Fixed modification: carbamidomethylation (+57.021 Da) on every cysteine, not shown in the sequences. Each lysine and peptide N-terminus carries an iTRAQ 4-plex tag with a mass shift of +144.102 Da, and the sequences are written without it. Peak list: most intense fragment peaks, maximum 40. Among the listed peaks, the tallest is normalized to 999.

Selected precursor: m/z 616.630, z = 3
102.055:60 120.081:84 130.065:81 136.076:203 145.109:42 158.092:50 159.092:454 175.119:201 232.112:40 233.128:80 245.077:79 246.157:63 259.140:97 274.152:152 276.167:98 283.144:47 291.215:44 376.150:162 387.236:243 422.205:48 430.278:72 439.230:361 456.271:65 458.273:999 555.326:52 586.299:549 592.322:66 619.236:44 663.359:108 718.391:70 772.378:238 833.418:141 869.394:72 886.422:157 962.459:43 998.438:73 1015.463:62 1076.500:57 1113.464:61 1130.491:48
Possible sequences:
1) ELAPYDENWFYTR, very high
Elemental formula: C84[13C]3H118N19[15N]O25; Calculated mass: 1846.8648 Da; Protein match: Small ribosomal subunit protein eS19 (Rps19, Q9CZX8); Position in protein: 44-56; Measured neutral mass: 1846.868 Da; Residues whose order the peaks leave open: none
Matched peaks:
| m/z | ion |
|---|---|
| 102.06 | imm(E) |
| 120.08 | imm(F) |
| 136.08 | imm(Y) |
| 145.11 | tag ion |
| 158.09 | y1-NH3 |
| 159.09 | imm(W) |
| 175.12 | y1 |
| 245.08 | int DE |
| 246.16 | a1 |
| 259.14 | y2-NH3 |
| 274.15 | b1 |
| 276.17 | y2 |
| 376.15 | int PYD |
| 387.24 | b2 |
| 422.21 | y3-NH3 |
| 430.28 | a3 |
| 439.23 | y3 |
| 458.27 | b3 |
| 555.33 | b4 |
| 586.30 | y4 |
| 619.24 | int PYDEN |
| 718.39 | b5 |
| 772.38 | y5 |
| 833.42 | b6 |
| 869.39 | y6-NH3 |
| 886.42 | y6 |
| 962.46 | b7 |
| 998.44 | y7-NH3 |
| 1015.46 | y7 |
| 1076.50 | b8 |
| 1113.46 | y8-NH3 |
| 1130.49 | y8 |

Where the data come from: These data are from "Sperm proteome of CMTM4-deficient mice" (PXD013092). This sample is of Mus musculus origin. The sample: material: sperm; itraq mix: Cmtm4 knockout and wild type. Proteins were proteolysed with trypsin. The instrument in this experiment was Q Exactive.